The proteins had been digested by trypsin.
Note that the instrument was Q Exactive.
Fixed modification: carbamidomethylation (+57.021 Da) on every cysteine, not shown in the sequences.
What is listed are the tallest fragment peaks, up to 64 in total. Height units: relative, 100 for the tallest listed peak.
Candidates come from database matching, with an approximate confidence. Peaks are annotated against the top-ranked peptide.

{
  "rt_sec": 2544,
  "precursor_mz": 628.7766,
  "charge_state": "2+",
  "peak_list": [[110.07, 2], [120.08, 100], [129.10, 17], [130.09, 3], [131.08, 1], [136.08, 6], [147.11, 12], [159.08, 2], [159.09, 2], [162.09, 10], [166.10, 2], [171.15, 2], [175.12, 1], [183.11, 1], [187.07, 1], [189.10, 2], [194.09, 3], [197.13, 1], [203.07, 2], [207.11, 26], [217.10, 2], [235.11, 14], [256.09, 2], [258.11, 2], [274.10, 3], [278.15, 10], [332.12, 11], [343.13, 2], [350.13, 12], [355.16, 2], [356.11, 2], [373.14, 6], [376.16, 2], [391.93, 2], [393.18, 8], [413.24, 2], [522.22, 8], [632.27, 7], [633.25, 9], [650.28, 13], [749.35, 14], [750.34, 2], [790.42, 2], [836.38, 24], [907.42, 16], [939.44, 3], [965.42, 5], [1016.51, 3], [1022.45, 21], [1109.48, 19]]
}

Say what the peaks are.
120.08,imm(F)
129.10,y1-H2O
130.09,y1-NH3
131.08,internal AS-CO
147.11,y1
159.08,internal AS
187.07,internal DA
203.07,internal SD
207.11,a2
217.10,b2-H2O
235.11,b2
256.09,internal SDA-H2O
258.11,internal QE
274.10,internal SDA
278.15,y2
332.12,b3-H2O
350.13,b3
373.14,internal QED
376.16,y3-NH3
393.18,y3
522.22,y4
632.27,y5-H2O
633.25,y5-NH3
650.28,y5
749.35,y6
836.38,y7
907.42,y8
1022.45,y9
1109.48,y10

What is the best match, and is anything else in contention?
#1 FSDASVQEDMK (0.99)

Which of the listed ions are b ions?
b2 and b3.

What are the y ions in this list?
y1, y2, y3, y4, y5, y6, y7, y8, y9 and y10.